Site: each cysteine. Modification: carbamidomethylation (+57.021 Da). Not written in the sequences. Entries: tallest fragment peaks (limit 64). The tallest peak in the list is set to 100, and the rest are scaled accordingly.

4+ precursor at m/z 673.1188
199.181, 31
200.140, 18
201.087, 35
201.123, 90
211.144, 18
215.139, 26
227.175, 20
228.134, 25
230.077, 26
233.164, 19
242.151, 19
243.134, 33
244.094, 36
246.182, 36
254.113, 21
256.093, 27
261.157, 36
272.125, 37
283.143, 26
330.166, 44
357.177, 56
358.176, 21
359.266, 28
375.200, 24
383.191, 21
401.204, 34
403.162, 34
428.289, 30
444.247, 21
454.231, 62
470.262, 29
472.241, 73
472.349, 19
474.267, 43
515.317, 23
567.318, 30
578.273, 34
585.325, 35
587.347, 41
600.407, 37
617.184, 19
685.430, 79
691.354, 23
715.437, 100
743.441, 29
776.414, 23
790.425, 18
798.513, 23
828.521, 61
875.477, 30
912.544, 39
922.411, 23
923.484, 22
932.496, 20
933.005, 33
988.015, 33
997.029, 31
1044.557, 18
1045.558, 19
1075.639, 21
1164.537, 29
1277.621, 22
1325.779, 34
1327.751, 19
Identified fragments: b2+ (201.123), y2+ (246.182), int EAA-H2O (254.113), int EAA (272.125), b3+ (330.166), int LEN (357.177), y3+ (359.266), b4-H2O+ (383.191), b4+ (401.204), a5+ (444.247), b5-H2O+ (454.231), int ILEN (470.262), b5+ (472.241), y4+ (472.349), b6-H2O+ (567.318), b6+ (585.325), y5+ (600.407), y6+ (715.437), y7+ (828.521), b9-H2O+ (923.484), b19++ (988.015), y19-NH3++ (1044.557), y12+ (1325.779)
Plausible peptides:
1. SLEAAILENTANHPSAELLDQLIVK - 99%
Mods: none
Elemental formula: C118H197N31O40
Calculated mass: 2688.4334 Da
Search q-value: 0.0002
Precursor neutral mass: 2688.446 Da
Order taken from the database: S1-L2, L7-H13, P14-L18, V24-K25
Another precursor seems to contribute: ENAFEYQIINIGLSPALK/3 at m/z 674.03, with b2+ (244.094), y4+ (428.289), y5+ (515.317), y7+ (685.430), y8+ (798.513)

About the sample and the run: Cleaved with trypsin. Note that fragmentation was by HCD.